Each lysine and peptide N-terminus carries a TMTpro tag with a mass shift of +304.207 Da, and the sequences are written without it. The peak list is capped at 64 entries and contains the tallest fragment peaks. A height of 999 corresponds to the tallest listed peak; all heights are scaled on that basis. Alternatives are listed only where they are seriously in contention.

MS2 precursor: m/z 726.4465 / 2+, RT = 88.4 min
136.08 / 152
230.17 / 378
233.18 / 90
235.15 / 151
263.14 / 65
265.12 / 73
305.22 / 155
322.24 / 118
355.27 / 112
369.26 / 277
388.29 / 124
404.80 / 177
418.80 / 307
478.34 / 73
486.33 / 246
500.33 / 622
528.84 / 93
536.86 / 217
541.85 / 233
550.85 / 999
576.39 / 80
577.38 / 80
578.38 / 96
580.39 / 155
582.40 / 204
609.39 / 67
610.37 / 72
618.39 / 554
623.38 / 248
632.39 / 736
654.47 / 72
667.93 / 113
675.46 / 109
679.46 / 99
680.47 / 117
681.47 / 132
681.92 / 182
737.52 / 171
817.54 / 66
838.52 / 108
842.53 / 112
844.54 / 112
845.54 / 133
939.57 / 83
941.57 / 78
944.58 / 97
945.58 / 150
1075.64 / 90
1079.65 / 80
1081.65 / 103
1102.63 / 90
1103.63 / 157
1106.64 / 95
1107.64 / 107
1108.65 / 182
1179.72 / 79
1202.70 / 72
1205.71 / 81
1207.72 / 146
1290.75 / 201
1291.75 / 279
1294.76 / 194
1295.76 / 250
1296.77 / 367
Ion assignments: b(1) 737.52, b(4)^2+ 550.85, b(5)^2+ 632.39, b(6)^2+ 681.92, b(4)-H2O^2+ 541.85, b(5)-H2O^2+ 623.38, immonium Y 136.08, cleaved tag 305.22
Top candidate: KVYTYVA (75%); or another sequence or form (25%)
Neutral mass: 1450.878 Da

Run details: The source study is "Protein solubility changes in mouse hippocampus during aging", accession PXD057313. The sample is from Mus musculus. Sample details: run type: fraction series; material: hippocampus; fraction: 15. The proteins underwent trypsin digestion. The spectra come from Orbitrap Exploris 480, and fragmentation was by HCD.